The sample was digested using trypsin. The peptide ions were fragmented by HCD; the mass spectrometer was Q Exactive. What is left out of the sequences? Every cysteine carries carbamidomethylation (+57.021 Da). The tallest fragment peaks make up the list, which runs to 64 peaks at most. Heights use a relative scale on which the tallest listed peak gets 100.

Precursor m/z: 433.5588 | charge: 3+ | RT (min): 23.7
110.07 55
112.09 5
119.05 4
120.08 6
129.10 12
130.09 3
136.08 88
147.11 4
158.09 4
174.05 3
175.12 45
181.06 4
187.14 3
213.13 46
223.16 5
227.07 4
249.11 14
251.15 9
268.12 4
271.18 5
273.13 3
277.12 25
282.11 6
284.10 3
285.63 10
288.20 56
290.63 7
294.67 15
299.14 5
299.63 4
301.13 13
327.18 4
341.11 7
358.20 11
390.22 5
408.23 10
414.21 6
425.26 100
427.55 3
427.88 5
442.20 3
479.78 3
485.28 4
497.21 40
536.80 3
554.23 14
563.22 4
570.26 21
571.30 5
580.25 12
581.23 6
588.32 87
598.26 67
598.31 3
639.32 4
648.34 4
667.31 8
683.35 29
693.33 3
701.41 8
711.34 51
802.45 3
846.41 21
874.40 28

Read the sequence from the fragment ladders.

The 3+ precursor at m/z 433.5588 corresponds to a neutral mass of 1297.655 Da.

y ladder, read from the C-terminal end, beginning with water plus a proton (19.018):
y1 175.12: +156.10 = R
y2 288.20: +113.08 = L/I
y3 425.26: +137.06 = H
y4 588.32: +163.06 = Y
y5 701.41: +113.09 = L/I
y6 802.45: +101.04 = T
From the end of the y ladder to the whole peptide (MH+): 496.21 = a gap, left open

Start at 1.007 (a proton) and follow the b series from the N-terminus:
b 227.07: +226.06 = a gap, left open
b 341.11: +114.04 = N
b 497.21: +156.10 = R
b 598.26: +101.05 = T
b 711.34: +113.08 = L/I
b 874.40: +163.06 = Y
Delta (MH+ - H2O - last b): 406.25 = a gap, left open

Reading, N- to C-terminus: [226.06]NRTLYHLR (unresolved stretches are given as masses). Mass does not tell L from I, so L stands for either.

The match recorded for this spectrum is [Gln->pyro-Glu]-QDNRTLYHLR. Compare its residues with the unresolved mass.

226.06 = [Gln->pyro-Glu]-QD (calculated 226.059)
Peptide mass: 1297.653 Da (calculated).

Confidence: near certain
Fragment annotation: y1+ = 175.12, y2+ = 288.20, y3+ = 425.26, y3++ = 213.13, y4+ = 588.32, y4++ = 294.67, y5+ = 701.41, y6+ = 802.45, y7++ = 479.78, y8++ = 536.80, y8+++ = 358.20, b2+ = 227.07, b3+ = 341.11, b4+ = 497.21, b4++ = 249.11, b5+ = 598.26, b5++ = 299.63, b6+ = 711.34, b7+ = 874.40, y1-NH3+ = 158.09, y2-NH3+ = 271.18, y3-NH3+ = 408.23, y4-NH3+ = 571.30, b5-H2O+ = 580.25, b5-NH3+ = 581.23, b5-H2O++ = 290.63, b6-H2O+ = 693.33, a5+ = 570.26, a6+ = 683.35, a7+ = 846.41, precursor-H2O+++ = 427.55, precursor-NH3+++ = 427.88, HL-CO internal = 223.16, HL internal = 251.15, YH-CO internal = 273.13, YH internal = 301.13, LYH internal = 414.21, NRTL internal = 485.28, H immonium = 110.07, R-NH3 immonium = 112.09, Y immonium = 136.08